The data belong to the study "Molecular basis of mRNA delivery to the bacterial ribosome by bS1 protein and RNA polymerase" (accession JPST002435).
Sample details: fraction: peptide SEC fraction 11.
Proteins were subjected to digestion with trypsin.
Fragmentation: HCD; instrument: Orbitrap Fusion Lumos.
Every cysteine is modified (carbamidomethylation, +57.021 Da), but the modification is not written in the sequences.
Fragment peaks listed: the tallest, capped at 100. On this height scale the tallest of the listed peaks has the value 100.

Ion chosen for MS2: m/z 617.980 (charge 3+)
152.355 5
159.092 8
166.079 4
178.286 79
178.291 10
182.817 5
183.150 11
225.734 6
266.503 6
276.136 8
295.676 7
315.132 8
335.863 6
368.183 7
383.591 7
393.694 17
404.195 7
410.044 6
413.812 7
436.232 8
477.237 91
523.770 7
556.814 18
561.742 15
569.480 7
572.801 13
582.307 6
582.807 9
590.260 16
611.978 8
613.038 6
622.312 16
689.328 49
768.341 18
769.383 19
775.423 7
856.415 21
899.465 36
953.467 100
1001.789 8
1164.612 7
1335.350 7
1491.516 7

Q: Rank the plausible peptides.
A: FQQGEVPLPSFWGGFR
Probability correct: 99%
Alternative assignments: none in contention

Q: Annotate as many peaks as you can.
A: imm(W) (159.092); b2 (276.136); QGE internal (315.132); b3 (404.195); y4 (436.232); y8++ (477.237); y10++ (582.307); b5 (590.260); precursor-H2O+++ (611.978); y5 (622.312); b6 (689.328); y6 (769.383); y7 (856.415); b8 (899.465); y8 (953.467)

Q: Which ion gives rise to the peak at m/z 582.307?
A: mz=582.307; ion=y10++; description=the last 10 residues (PLPSFWGGFR), charge 2+

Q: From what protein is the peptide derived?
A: Pyridoxine/pyridoxamine 5'-phosphate oxidase (pdxH, Q8X647), residues 167 to 182.